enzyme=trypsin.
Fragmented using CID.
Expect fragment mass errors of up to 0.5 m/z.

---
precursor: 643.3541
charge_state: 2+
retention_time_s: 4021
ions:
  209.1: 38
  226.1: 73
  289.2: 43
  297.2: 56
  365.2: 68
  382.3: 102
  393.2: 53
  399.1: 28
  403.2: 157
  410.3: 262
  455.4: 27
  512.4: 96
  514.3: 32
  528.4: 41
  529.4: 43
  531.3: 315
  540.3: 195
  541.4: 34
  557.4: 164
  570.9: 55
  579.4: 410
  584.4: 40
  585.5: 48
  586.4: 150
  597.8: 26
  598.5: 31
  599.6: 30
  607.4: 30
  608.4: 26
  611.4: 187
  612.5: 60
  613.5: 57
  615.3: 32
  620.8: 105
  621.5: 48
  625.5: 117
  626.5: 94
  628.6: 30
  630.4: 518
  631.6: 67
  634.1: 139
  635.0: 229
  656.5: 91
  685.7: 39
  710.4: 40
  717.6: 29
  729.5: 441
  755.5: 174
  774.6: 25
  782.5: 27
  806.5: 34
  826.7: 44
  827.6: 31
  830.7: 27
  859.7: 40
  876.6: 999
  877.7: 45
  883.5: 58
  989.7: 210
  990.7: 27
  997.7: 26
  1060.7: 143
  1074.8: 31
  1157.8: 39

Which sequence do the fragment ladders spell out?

Precursor neutral mass is 1284.694 Da (m/z 643.3541, charge state 2+).

Here is the y series, read from the C-terminus and starting from water plus a proton (19.018):
y2 289.2: +270.2 = a gap (could be N + R, in either order)
y3 403.2: +114.0 = N
y4 531.3: +128.1 = K/Q
y5 630.4: +99.1 = V
y6 729.5: +99.1 = V
y7 876.6: +147.1 = F
y8 989.7: +113.1 = L/I
y9 1060.7: +71.0 = A
y10 1157.8: +97.1 = P
Last y ion to MH+: 127.9 = A with the terminal +57.02

Starting from a proton (1.007), the b series reads from the N-terminus:
b2 226.1: +225.1 = a gap (could be K/Q + P, in either order)
b3 297.2: +71.1 = A
b4 410.3: +113.1 = L/I
b5 557.4: +147.1 = F
b6 656.5: +99.1 = V
b7 755.5: +99.0 = V
b8 883.5: +128.0 = K/Q
b9 997.7: +114.2 = N
Step from the final b ion to the whole peptide (MH+ - H2O): 270.0 = a gap (could be N + R, in either order)

Result: [+57.0215]-APALFVV(K/Q)N(270.2 Da), incomplete where a mass is shown. L = Leu or Ile.

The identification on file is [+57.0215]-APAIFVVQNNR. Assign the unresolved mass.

NR weighs 270.144, for the gap of 270.2.
Total: 1284.694 Da calculated, 1284.694 Da from the precursor.

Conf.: high, 85%
Peak identities:
226.1  b2
289.2  y2
297.2  b3
382.3  a4
403.2  y3
410.3  b4
514.3  y4-NH3
529.4  a5
531.3  y4
540.3  b5-NH3
541.4  b5-NH3 M+1
557.4  b5
579.4  y10^2
630.4  y5
631.6  y5 M+1
656.5  b6
729.5  y6
755.5  b7
876.6  y7
877.7  y7 M+1
883.5  b8
989.7  y8
990.7  y8 M+1
997.7  b9
1060.7  y9
1157.8  y10